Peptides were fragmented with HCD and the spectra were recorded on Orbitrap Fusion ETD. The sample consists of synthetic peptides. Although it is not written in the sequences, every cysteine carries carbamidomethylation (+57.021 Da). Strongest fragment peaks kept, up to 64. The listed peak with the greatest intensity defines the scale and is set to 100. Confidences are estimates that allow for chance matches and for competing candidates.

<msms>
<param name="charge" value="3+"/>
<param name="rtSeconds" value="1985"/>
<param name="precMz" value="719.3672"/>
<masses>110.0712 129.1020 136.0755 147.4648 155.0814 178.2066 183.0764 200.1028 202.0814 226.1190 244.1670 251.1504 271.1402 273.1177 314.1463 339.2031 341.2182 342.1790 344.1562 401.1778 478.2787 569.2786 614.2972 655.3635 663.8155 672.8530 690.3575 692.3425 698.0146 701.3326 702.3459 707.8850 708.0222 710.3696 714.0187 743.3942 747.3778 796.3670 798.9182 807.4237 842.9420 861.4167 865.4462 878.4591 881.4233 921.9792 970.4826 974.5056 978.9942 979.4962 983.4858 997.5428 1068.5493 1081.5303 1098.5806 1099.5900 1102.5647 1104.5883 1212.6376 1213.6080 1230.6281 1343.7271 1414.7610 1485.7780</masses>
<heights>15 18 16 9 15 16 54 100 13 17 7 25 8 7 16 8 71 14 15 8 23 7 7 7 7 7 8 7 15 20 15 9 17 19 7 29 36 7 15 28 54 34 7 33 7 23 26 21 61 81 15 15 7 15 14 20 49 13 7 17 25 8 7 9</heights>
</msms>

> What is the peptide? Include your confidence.
AQNSAAQAAIQGALNGPDHPPK, probability 0.99

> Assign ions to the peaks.
110.0712 -> imm. H; 129.1020 -> y1-H2O; 155.0814 -> int. GP; 183.0764 -> b2-NH3; 200.1028 -> b2; 202.0814 -> int. NS; 244.1670 -> y2; 271.1402 -> int. AAQ; 273.1177 -> int. NSA; 314.1463 -> b3; 341.2182 -> y3; 342.1790 -> int. AAQA; 344.1562 -> int. NSAA; 401.1778 -> b4; 478.2787 -> y4; 690.3575 -> y6; 743.3942 -> y15^2+; 747.3778 -> y7; 796.3670 -> b9-NH3; 798.9182 -> y16-NH3^2+; 807.4237 -> y16^2+; 842.9420 -> y17^2+; 861.4167 -> y8; 878.4591 -> y18^2+; 921.9792 -> y19^2+; 970.4826 -> y20-NH3^2+; 974.5056 -> y9; 978.9942 -> y20^2+; 979.4962 -> y20^2+ iso1; 1102.5647 -> y11; 1213.6080 -> y12-NH3; 1230.6281 -> y12; 1485.7780 -> y15

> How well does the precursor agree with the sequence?
Referenced to the computed m/z of 719.3663, the error is +1.3 ppm.

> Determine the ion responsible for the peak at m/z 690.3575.
m/z 690.3575 is y6: the last 6 residues (PDHPPK), charge 1+.

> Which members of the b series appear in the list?
b2, b3 and b4.

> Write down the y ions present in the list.
y2, y3, y4, y6, y7, y8, y9, y11, y12, y15, y16, y17, y18, y19 and y20.